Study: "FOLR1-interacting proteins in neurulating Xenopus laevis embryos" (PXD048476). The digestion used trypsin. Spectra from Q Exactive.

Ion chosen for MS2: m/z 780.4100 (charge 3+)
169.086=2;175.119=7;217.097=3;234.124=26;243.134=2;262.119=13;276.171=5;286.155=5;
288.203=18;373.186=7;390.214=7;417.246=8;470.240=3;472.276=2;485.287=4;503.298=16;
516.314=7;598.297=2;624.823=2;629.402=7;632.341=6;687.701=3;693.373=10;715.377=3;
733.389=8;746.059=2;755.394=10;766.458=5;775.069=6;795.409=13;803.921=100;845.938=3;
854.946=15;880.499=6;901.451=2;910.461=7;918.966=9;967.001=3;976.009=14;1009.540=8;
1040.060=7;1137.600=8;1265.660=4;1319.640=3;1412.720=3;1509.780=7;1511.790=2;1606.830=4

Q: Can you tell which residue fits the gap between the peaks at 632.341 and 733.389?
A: The residue matching the gap of 101.048 is threonine (T), residue mass 101.048.

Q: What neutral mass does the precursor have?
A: M = (m/z − 1.00728) × 3 = 2338.208 Da.

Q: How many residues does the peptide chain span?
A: The peptide is 19 residues long.

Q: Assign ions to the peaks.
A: y1 175.119; a2 234.124; internal-IE 243.134; b2 262.119; internal-FK 276.171; y2 288.203; b3-NH3 373.186; b3 390.214; y3 417.246; internal-PPFQ 470.240; internal-KIET 472.276; b4-H2O 485.287; b4 503.298; y4 516.314; internal-PPFQQ 598.297; y10-NH3++ 624.823; y5 629.402; b5 632.341; y17+++ 693.373; b6-H2O 715.377; b6 733.389; y12++ 755.394; y6 766.458; y13-NH3++ 795.409; y13++ 803.921; y14-NH3++ 845.938; y7 880.499; b8-NH3 910.461; y15++ 918.966; y16-NH3++ 967.001; y8 1009.540; y9 1137.600; y10 1265.660; y11 1412.720; y12 1509.780; y13 1606.830

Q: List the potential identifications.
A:
1. NFKIETPPFQQENHLVEIR - 99%